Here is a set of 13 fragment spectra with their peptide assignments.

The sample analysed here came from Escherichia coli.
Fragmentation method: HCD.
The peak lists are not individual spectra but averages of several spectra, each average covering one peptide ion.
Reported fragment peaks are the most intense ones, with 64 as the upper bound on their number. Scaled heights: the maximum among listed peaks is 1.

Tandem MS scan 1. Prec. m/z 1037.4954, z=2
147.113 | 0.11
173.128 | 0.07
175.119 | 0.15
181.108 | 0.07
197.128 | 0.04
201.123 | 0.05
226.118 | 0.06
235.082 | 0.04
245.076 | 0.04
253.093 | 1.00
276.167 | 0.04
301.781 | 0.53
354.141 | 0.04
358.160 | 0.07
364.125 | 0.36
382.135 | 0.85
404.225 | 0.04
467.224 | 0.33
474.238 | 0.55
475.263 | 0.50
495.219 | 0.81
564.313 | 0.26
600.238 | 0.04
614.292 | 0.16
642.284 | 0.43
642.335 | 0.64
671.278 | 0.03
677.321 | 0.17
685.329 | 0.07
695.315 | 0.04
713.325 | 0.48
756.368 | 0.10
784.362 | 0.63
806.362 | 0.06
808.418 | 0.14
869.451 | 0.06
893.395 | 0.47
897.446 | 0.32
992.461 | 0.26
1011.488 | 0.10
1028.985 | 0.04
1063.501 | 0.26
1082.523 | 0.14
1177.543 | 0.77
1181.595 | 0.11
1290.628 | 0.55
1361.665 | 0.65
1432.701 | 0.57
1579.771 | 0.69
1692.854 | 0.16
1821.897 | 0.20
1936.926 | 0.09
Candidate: HDEIFAAINAVSESDAQTR
Match confidence: near certain
Peak assignments:
| m/z | ion |
|---|---|
| 175.12 | y1 |
| 235.08 | b2-H2O |
| 245.08 | internal DE |
| 253.09 | b2 |
| 276.17 | y2 |
| 354.14 | a3 |
| 358.16 | internal DEI |
| 364.13 | b3-H2O |
| 382.14 | b3 |
| 404.23 | y3 |
| 467.22 | a4 |
| 475.26 | y4 |
| 495.22 | b4 |
| 614.29 | a5 |
| 642.28 | b5 |
| 677.32 | y6 |
| 685.33 | a6 |
| 695.32 | b6-H2O |
| 713.33 | b6 |
| 756.37 | a7 |
| 784.36 | b7 |
| 806.36 | y7 |
| 869.45 | a8 |
| 893.40 | y8 |
| 897.45 | b8 |
| 992.46 | y9 |
| 1011.49 | b9 |
| 1028.99 | p-NH3^2+ |
| 1063.50 | y10 |
| 1082.52 | b10 |
| 1177.54 | y11 |
| 1181.60 | b11 |
| 1290.63 | y12 |
| 1361.67 | y13 |
| 1432.70 | y14 |
| 1579.77 | y15 |
| 1692.85 | y16 |
| 1821.90 | y17 |
| 1936.93 | y18 |

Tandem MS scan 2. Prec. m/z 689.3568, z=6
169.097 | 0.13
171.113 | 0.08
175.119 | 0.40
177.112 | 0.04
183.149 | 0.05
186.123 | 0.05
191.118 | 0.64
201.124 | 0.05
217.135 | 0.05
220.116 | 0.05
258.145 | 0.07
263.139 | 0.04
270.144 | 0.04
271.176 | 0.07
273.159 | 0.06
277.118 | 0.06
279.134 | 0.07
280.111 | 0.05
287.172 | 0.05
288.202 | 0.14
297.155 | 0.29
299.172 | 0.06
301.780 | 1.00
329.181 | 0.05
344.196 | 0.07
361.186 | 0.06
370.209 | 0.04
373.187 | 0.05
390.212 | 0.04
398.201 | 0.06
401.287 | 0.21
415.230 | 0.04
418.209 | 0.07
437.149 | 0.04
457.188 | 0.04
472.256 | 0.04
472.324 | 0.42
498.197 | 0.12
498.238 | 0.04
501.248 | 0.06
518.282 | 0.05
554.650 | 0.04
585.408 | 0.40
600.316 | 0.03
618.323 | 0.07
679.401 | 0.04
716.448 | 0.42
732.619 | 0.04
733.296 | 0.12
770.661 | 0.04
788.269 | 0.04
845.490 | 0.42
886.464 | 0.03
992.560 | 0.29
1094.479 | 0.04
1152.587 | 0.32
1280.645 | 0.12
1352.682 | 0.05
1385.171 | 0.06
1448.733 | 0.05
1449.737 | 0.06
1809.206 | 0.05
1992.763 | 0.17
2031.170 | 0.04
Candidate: GIPFSDPLADGPTIQN(deam)ATLRAFAAGVTPAQC(cam)FEMLALIR
Match confidence: very likely
Peak assignments:
| m/z | ion |
|---|---|
| 169.10 | internal PA |
| 171.11 | b2 |
| 175.12 | y1 |
| 201.12 | internal VT |
| 258.15 | internal GVT |
| 270.14 | internal TPA |
| 271.18 | y2-NH3 |
| 277.12 | internal FE |
| 288.20 | y2 |
| 297.16 | internal PAQ |
| 299.17 | internal AAGV |
| 329.18 | internal AGVT |
| 361.19 | internal AFAA |
| 398.20 | internal TPAQ |
| 401.29 | y3 |
| 415.23 | b4 |
| 437.15 | internal C(cam)FE |
| 457.19 | internal PAQC(cam) |
| 472.32 | y4 |
| 585.41 | y5 |
| 716.45 | y6 |
| 733.30 | internal PAQC(cam)FE |
| 845.49 | y7 |
| 992.56 | y8 |
| 1152.59 | y9 |
| 1280.65 | y10 |
| 1448.73 | y12 |
| 1449.74 | y12 iso1 |

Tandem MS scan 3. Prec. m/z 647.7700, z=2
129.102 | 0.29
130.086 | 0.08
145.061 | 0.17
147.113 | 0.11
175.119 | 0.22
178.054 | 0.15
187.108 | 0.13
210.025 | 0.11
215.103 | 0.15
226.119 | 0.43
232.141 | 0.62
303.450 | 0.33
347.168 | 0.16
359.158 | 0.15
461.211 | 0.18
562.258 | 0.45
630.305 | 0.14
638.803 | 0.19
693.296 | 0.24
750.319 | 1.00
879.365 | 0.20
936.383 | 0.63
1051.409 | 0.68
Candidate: GSVDGEGMTNN(deam)GR
Match confidence: near certain
Peak assignments:
| m/z | ion |
|---|---|
| 145.06 | b2 |
| 175.12 | y1 |
| 187.11 | internal SV |
| 215.10 | internal VD |
| 226.12 | b3-H2O |
| 232.14 | y2 |
| 347.17 | y3 |
| 359.16 | b4 |
| 461.21 | y4 |
| 562.26 | y5 |
| 693.30 | y6 |
| 750.32 | y7 |
| 879.37 | y8 |
| 936.38 | y9 |
| 1051.41 | y10 |

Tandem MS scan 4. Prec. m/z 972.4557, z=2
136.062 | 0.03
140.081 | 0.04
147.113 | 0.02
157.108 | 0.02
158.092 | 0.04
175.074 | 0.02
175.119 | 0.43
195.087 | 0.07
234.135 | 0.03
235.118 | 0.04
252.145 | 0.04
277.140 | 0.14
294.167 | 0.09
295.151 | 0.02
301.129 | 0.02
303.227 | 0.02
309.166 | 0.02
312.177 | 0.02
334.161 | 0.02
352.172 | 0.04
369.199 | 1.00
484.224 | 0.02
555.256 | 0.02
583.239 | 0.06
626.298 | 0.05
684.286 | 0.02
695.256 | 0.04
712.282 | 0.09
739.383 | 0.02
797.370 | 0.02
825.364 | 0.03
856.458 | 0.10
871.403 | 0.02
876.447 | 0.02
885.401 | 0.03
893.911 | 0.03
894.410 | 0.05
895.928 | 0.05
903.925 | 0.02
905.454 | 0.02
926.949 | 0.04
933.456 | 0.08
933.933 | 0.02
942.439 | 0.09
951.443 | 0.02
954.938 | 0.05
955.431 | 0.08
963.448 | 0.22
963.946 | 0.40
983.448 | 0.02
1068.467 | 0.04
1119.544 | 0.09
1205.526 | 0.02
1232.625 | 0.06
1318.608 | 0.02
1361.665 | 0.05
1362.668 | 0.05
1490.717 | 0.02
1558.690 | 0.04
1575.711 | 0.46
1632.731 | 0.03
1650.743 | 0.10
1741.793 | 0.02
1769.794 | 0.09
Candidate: HRC(cam)EEIWGHLAADGHR
Match confidence: near certain
Peak assignments:
| m/z | ion |
|---|---|
| 157.11 | y1-H2O |
| 158.09 | y1-NH3 |
| 175.12 | y1 |
| 195.09 | internal GH |
| 277.14 | b2-NH3 |
| 294.17 | b2 |
| 295.15 | y2-NH3 |
| 312.18 | y2 |
| 352.17 | y3-NH3 |
| 369.20 | y3 |
| 484.22 | y4 |
| 583.24 | b4 |
| 626.30 | y6 |
| 684.29 | a5 |
| 695.26 | b5-NH3 |
| 712.28 | b5 |
| 739.38 | y7 |
| 797.37 | a6 |
| 825.36 | b6 |
| 876.45 | y8 |
| 885.40 | b15^2+ |
| 903.93 | y15^2+ |
| 933.46 | y9 |
| 963.45 | p-H2O^2+ |
| 963.95 | p-NH3^2+ |
| 1068.47 | b8 |
| 1119.54 | y10 |
| 1205.53 | b9 |
| 1232.63 | y11 |
| 1318.61 | b10 |
| 1361.67 | y12 |
| 1362.67 | y12 iso1 |
| 1490.72 | y13 |
| 1558.69 | b13-NH3 |
| 1575.71 | b13 |
| 1632.73 | b14 |
| 1650.74 | y14 |
| 1741.79 | a15 |
| 1769.79 | b15 |

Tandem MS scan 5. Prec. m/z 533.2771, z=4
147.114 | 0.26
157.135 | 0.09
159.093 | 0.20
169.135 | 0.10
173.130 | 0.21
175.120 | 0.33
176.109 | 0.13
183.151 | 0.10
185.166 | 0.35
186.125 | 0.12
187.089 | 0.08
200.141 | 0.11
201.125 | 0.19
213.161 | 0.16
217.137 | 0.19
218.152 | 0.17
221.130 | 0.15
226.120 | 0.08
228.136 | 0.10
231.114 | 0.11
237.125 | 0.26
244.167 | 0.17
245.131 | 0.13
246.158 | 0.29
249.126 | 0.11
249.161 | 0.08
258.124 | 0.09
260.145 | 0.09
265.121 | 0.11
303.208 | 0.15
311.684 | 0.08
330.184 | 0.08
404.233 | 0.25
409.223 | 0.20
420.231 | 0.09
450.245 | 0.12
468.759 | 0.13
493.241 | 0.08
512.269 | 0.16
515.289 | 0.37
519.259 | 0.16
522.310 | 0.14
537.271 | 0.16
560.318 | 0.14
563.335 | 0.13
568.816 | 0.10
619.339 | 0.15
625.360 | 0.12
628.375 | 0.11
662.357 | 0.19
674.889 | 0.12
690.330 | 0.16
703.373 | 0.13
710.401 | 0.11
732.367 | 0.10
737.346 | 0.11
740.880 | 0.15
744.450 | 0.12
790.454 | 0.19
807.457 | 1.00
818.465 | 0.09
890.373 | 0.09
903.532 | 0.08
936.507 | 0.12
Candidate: GKTYSINEGNYIKFPN(deam)GVK
Match confidence: near certain
Peak assignments:
| m/z | ion |
|---|---|
| 147.11 | y1 |
| 186.13 | b2 |
| 303.21 | y3 |
| 450.25 | b4 |
| 515.29 | y5 |
| 519.26 | b5-H2O |
| 537.27 | b5 |
| 619.34 | y11^2+ |
| 662.36 | y6 |
| 732.37 | y13-NH3^2+ |
| 740.88 | y13^2+ |
| 790.45 | y7 |
| 903.53 | y8 |

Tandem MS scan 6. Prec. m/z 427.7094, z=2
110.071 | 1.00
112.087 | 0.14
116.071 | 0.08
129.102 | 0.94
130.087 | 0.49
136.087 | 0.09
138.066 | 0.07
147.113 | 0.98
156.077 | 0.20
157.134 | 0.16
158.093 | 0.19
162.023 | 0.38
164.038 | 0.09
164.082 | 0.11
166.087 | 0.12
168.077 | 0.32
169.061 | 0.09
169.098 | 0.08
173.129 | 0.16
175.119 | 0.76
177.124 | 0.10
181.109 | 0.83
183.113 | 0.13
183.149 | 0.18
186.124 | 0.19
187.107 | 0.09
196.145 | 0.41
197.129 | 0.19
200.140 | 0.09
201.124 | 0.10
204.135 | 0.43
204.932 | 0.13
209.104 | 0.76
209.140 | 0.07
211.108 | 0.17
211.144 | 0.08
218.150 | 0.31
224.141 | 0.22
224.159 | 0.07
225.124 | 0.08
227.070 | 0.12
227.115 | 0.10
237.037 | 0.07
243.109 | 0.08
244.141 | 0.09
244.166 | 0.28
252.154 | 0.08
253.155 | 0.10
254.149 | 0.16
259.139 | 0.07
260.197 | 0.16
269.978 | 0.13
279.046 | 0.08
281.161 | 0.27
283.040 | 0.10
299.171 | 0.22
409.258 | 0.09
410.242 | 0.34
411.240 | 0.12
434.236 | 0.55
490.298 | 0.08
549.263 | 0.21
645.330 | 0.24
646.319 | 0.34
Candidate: HAPN(deam)TGTR
Match confidence: near certain
Peak assignments:
| m/z | ion |
|---|---|
| 110.07 | H immonium |
| 112.09 | R-NH3 immonium |
| 158.09 | y1-NH3 |
| 175.12 | y1 |
| 181.11 | a2 |
| 209.10 | b2 |
| 259.14 | y2-NH3 |
| 434.24 | y4 |
| 549.26 | y5 |
| 646.32 | y6 |

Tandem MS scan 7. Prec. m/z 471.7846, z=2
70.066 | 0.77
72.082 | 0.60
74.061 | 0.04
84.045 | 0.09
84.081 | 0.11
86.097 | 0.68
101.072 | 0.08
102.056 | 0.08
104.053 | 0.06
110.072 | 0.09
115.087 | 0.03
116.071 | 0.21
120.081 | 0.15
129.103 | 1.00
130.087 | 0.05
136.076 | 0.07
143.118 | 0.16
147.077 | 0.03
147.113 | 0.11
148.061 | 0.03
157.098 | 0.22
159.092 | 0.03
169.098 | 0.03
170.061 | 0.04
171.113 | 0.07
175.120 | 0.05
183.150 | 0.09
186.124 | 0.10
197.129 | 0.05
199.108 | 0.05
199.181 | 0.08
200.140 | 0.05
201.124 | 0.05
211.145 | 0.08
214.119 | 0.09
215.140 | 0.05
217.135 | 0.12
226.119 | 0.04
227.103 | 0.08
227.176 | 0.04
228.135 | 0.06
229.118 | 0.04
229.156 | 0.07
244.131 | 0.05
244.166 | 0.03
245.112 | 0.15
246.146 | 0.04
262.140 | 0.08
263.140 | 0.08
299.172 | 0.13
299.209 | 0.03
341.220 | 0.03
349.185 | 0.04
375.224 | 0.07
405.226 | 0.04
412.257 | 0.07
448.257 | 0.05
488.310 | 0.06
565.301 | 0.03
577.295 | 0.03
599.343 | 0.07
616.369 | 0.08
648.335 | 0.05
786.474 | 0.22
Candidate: GVGIQLLDK
Match confidence: near certain
Peak assignments:
| m/z | ion |
|---|---|
| 72.08 | V immonium |
| 84.05 | Q-NH3 immonium |
| 84.08 | K-NH3 immonium |
| 86.10 | L/I immonium |
| 101.07 | Q immonium |
| 129.10 | a2 |
| 130.09 | y1-NH3 |
| 143.12 | internal GI-CO |
| 147.11 | y1 |
| 157.10 | b2 |
| 171.11 | internal GI |
| 186.12 | a3 |
| 199.18 | internal LL-CO |
| 201.12 | internal LD-CO |
| 214.12 | b3 |
| 227.18 | internal LL |
| 229.12 | internal LD |
| 244.13 | y2-H2O |
| 245.11 | y2-NH3 |
| 262.14 | y2 |
| 299.17 | internal GIQ |
| 375.22 | y3 |
| 412.26 | internal GIQL |
| 488.31 | y4 |
| 599.34 | y5-NH3 |
| 616.37 | y5 |
| 786.47 | y7 |

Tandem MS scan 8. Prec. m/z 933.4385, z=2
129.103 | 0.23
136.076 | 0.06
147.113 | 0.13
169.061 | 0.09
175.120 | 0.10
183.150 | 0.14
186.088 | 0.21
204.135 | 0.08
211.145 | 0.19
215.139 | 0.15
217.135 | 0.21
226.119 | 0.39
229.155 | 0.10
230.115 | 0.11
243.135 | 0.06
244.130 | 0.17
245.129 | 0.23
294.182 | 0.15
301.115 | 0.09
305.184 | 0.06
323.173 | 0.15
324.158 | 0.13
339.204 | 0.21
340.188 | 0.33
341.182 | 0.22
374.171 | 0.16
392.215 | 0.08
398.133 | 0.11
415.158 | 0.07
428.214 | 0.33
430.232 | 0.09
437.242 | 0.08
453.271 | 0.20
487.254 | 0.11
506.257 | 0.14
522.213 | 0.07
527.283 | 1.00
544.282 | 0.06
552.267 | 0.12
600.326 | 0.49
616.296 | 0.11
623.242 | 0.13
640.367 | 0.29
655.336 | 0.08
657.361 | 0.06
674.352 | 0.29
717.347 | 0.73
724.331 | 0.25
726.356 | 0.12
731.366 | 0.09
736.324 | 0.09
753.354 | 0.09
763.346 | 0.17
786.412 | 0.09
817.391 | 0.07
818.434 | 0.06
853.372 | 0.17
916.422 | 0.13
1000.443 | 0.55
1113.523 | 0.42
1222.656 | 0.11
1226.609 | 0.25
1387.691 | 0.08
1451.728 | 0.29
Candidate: GQDNPQLIFESMNSTGK
Match confidence: near certain
Peak assignments:
| m/z | ion |
|---|---|
| 129.10 | y1-H2O |
| 147.11 | y1 |
| 169.06 | b2-NH3 |
| 186.09 | b2 |
| 204.14 | y2 |
| 301.12 | b3 |
| 305.18 | y3 |
| 339.20 | internal PQL |
| 392.22 | y4 |
| 398.13 | b4-NH3 |
| 415.16 | b4 |
| 506.26 | y5 |
| 623.24 | b6-NH3 |
| 724.33 | y7 |
| 736.32 | b7-NH3 |
| 753.35 | b7 |
| 853.37 | y8 |
| 1000.44 | y9 |
| 1113.52 | y10 |
| 1226.61 | y11 |
| 1451.73 | y13 |

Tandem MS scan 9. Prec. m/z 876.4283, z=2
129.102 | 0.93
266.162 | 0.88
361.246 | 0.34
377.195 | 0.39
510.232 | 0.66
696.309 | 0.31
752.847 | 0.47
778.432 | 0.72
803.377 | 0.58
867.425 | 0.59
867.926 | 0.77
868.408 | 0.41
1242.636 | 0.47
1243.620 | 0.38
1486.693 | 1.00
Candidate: HKEDMEARHEQLTK
Match confidence: very likely
Peak assignments:
| m/z | ion |
|---|---|
| 129.10 | y1-H2O |
| 266.16 | b2 |
| 361.25 | y3 |
| 377.20 | b3-H2O |
| 510.23 | b4 |
| 696.31 | b11^2+ |
| 752.85 | b12^2+ |
| 803.38 | b13^2+ |
| 867.43 | p-H2O^2+ |
| 867.93 | p-NH3^2+ |
| 1242.64 | y10 |
| 1243.62 | y10 iso1 |
| 1486.69 | y12 |

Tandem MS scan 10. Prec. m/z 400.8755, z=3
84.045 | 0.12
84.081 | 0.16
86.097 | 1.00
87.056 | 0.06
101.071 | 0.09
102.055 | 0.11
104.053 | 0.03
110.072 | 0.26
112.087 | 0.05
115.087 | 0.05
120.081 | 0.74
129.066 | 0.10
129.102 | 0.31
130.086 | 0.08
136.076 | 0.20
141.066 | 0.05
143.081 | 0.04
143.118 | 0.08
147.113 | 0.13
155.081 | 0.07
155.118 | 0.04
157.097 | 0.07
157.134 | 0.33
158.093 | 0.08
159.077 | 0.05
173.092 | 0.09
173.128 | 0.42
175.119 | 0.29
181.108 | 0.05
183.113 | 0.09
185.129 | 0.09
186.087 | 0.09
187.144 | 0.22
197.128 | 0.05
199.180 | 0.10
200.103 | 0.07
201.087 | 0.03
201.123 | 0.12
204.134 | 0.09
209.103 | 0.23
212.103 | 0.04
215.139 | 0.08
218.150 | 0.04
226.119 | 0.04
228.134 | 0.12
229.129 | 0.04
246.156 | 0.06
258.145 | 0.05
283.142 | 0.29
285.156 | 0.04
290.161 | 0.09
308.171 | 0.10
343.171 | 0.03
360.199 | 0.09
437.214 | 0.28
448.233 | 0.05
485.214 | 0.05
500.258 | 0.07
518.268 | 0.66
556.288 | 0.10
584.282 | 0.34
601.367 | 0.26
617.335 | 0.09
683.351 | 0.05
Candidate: HAVEFVASNAR
Match confidence: near certain
Peak assignments:
| m/z | ion |
|---|---|
| 84.05 | E-H2O immonium |
| 87.06 | N immonium |
| 102.06 | E immonium |
| 110.07 | H immonium |
| 112.09 | R-NH3 immonium |
| 120.08 | F immonium |
| 158.09 | y1-NH3 |
| 175.12 | y1 |
| 181.11 | a2 |
| 209.10 | b2 |
| 229.13 | y2-NH3 |
| 246.16 | y2 |
| 258.15 | internal VAS |
| 290.16 | b3-H2O |
| 308.17 | b3 |
| 343.17 | y3-NH3 |
| 360.20 | y3 |
| 437.21 | b4 |
| 500.26 | y5-H2O |
| 518.27 | y5 |
| 556.29 | a5 |
| 584.28 | b5 |
| 617.34 | y6 |
| 683.35 | b6 |

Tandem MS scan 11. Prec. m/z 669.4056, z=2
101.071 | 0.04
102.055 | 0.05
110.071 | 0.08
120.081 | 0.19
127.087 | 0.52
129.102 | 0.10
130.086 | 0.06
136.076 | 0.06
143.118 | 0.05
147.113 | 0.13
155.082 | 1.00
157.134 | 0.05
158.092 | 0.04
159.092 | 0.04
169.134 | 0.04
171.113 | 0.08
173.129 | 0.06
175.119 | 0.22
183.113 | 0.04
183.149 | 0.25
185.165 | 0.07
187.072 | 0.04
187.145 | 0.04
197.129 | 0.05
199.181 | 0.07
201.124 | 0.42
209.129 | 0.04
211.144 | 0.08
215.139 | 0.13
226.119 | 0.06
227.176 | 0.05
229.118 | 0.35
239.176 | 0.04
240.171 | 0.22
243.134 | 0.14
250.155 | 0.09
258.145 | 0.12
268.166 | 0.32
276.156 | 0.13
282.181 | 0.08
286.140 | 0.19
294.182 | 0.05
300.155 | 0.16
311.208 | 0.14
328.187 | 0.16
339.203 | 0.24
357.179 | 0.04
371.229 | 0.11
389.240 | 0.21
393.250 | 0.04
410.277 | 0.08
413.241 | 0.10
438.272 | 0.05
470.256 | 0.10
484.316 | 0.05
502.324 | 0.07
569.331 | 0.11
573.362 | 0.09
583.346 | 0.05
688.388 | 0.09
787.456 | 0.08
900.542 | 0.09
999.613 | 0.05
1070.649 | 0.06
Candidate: GPIAVLVDAIIEK
Match confidence: near certain
Peak assignments:
| m/z | ion |
|---|---|
| 102.06 | E immonium |
| 127.09 | a2 |
| 129.10 | y1-H2O |
| 130.09 | y1-NH3 |
| 143.12 | internal AV-CO |
| 147.11 | y1 |
| 155.08 | b2 |
| 171.11 | internal AV |
| 183.15 | internal PI-CO |
| 187.07 | internal DA |
| 199.18 | internal II-CO |
| 211.14 | internal PI |
| 215.14 | internal IE-CO |
| 227.18 | internal II |
| 240.17 | a3 |
| 243.13 | internal IE |
| 250.16 | b3-H2O |
| 258.15 | y2-H2O |
| 268.17 | b3 |
| 276.16 | y2 |
| 282.18 | internal PIA |
| 286.14 | internal VDA |
| 300.16 | internal DAI |
| 311.21 | a4 |
| 328.19 | internal LVD |
| 339.20 | b4 |
| 371.23 | y3-H2O |
| 389.24 | y3 |
| 410.28 | a5 |
| 413.24 | internal DAII |
| 438.27 | b5 |
| 484.32 | y4-H2O |
| 502.32 | y4 |
| 573.36 | y5 |
| 688.39 | y6 |
| 787.46 | y7 |
| 900.54 | y8 |
| 999.61 | y9 |
| 1070.65 | y10 |

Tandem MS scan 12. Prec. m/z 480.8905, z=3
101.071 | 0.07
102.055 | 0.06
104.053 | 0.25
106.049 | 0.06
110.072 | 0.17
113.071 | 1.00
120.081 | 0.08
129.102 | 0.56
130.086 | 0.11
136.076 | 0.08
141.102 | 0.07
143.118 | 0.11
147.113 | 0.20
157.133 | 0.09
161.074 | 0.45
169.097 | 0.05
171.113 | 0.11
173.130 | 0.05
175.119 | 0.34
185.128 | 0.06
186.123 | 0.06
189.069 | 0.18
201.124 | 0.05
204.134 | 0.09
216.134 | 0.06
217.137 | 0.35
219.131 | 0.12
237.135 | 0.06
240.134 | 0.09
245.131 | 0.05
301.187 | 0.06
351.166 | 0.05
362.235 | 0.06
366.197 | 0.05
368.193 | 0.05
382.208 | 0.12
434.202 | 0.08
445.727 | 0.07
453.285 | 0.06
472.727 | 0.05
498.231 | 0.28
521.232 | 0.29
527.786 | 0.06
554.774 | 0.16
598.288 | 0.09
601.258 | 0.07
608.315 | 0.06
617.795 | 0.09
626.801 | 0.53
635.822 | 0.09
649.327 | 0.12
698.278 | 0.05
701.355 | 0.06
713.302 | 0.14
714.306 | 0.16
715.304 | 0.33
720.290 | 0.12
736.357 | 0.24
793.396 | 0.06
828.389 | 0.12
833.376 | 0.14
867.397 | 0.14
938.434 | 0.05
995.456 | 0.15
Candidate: GMGSLGAMSKGSSDR
Match confidence: near certain
Peak assignments:
| m/z | ion |
|---|---|
| 104.05 | M immonium |
| 161.07 | a2 |
| 175.12 | y1 |
| 189.07 | b2 |
| 434.20 | y8^2+ |
| 498.23 | y10^2+ |
| 521.23 | y5 |
| 554.77 | y11^2+ |
| 598.29 | y12^2+ |
| 617.80 | y13-H2O^2+ |
| 626.80 | y13^2+ |
| 649.33 | y6 |
| 736.36 | y7 |
| 867.40 | y8 |
| 938.43 | y9 |
| 995.46 | y10 |

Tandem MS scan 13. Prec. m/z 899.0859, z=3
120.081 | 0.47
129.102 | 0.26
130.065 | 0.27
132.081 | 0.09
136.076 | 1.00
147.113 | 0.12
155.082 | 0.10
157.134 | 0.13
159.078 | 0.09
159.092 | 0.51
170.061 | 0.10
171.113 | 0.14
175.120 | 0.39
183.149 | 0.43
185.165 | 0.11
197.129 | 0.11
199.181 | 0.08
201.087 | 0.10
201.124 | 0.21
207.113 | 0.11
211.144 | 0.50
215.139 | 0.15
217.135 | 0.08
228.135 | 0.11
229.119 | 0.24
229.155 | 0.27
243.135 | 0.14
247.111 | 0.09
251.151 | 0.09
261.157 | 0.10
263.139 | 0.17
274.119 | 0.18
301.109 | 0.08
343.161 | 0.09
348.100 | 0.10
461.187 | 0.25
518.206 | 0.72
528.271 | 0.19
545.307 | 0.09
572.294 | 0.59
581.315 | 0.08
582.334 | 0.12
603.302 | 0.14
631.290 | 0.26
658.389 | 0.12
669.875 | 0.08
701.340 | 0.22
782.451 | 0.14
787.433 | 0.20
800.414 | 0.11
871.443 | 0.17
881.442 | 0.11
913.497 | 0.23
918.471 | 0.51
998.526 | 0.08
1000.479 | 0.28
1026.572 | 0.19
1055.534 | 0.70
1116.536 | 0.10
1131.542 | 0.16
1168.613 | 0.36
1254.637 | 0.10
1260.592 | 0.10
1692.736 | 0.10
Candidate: GSYPLISWVSAGC(cam)WMEAVEPYHR
Match confidence: very likely
Peak assignments:
| m/z | ion |
|---|---|
| 136.08 | Y immonium |
| 159.09 | W immonium |
| 175.12 | y1 |
| 518.21 | internal WMEA |
| 572.29 | y4 |
| 701.34 | y5 |
| 800.41 | y6 |
| 871.44 | y7 |
| 1000.48 | y8 |
| 1131.54 | y9 |
| 1692.74 | y14 |